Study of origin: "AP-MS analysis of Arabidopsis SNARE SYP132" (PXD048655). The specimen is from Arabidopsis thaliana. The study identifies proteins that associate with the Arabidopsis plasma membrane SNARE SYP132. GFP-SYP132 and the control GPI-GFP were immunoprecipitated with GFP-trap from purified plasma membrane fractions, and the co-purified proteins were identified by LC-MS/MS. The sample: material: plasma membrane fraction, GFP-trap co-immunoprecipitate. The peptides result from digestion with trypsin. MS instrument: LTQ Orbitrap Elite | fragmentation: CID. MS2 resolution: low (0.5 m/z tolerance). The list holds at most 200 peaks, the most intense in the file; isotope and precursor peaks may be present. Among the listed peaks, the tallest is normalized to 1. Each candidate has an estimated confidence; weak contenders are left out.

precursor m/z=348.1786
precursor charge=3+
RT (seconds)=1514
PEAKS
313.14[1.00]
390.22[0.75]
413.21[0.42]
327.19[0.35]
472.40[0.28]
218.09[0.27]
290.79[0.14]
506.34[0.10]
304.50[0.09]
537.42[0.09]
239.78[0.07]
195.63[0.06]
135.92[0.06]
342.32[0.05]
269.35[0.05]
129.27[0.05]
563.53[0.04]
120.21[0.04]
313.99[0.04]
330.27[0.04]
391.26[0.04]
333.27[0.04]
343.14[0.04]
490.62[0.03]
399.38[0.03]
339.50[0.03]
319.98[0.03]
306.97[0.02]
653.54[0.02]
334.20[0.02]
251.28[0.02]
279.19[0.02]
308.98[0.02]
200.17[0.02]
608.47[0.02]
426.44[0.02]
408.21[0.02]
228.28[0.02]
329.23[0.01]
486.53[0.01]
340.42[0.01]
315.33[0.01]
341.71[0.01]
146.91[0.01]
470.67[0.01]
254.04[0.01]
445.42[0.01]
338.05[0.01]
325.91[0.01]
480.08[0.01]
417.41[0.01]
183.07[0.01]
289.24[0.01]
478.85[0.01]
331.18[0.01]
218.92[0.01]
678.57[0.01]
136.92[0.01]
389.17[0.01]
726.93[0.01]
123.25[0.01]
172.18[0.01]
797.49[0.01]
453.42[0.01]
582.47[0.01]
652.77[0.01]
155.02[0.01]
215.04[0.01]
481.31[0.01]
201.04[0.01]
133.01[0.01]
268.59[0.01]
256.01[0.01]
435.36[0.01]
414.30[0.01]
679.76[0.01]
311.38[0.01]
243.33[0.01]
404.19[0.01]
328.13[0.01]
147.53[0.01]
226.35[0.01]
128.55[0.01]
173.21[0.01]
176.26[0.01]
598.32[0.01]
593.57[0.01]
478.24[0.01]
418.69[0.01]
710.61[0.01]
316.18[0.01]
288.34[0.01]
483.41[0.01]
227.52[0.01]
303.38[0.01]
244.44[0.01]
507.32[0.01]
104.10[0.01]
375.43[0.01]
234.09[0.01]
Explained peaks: y4 (390.22), b7²⁺ (413.21), b5²⁺ (327.19), y8²⁺ (472.40), y2 (218.09), b4 (506.34), y5 (537.42), y4²⁺ (195.63), Y immonium (135.92), y5²⁺ (269.35), F immonium (120.21), y4 M+1 (391.26), y3 (333.27), b5 (653.54), b4 M+1 (507.32)
Putative peptide: VKDYFGDAK
Probability correct: 99%
Modified residues: none
Theoretical neutral mass: 1041.5131 Da
Precursor error: +0.8 ppm
Cleavages seen: 5 of 8
Precursor neutral mass: 1041.514 Da